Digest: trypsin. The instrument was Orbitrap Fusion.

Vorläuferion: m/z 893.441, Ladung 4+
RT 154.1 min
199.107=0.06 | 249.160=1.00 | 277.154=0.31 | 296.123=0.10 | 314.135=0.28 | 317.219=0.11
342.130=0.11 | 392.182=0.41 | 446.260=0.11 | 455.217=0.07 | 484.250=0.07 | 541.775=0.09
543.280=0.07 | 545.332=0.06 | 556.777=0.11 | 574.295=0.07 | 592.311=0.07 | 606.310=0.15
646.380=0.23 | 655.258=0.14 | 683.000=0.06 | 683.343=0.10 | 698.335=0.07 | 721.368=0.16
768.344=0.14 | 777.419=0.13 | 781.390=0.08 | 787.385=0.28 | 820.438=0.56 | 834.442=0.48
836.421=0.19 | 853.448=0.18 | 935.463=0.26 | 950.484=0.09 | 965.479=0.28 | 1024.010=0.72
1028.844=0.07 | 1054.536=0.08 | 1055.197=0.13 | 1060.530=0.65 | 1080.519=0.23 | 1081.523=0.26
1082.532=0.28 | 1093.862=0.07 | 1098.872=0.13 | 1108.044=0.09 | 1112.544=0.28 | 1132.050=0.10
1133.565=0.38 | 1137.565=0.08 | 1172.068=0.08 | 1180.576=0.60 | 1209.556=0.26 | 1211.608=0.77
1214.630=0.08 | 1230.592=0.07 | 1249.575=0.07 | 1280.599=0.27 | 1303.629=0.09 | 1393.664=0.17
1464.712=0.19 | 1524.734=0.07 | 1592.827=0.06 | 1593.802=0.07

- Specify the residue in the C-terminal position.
  It is lysine (K).

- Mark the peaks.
  int. PT (199.107); a2 (249.160); b2 (277.154); int. PTD-H2O (296.123); int. PTD (314.135); y3 (317.219); int. DPE (342.130); b3 (392.182); y4 (446.260); int. PEDI (455.217); y5 (545.332); b9 2+ (556.777); int. PPLHE (574.295); b10 2+ (606.310); y6 (646.380); int. PTDPED (655.258); y19 3+ (683.000); int. PPLHEF (721.368); y7 (777.419); y22 3+ (787.385); y8 (834.442); b7 (836.421); y16 2+ (853.448); b8 (965.479); y19 2+ (1024.010); y29 3+ (1060.530); y10 (1080.519); y20 2+ (1081.523); y30 3+ (1098.872); b9 (1112.544); y21 2+ (1132.050); b20-NH3 2+ (1137.565); y22-NH3 2+ (1172.068); y22 2+ (1180.576); y11 (1209.556); b10 (1211.608); y12 (1280.599); b23 2+ (1303.629); y13 (1393.664); y14 (1464.712); b13 (1524.734); y15 (1592.827)

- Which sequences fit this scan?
  YLDPPLHEFVPTDPEDIKALAEDMGMTVEAVK (99%)

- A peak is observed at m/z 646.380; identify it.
  The peak at m/z 646.380 is y6: the last 6 residues (TVEAVK), charge 1+.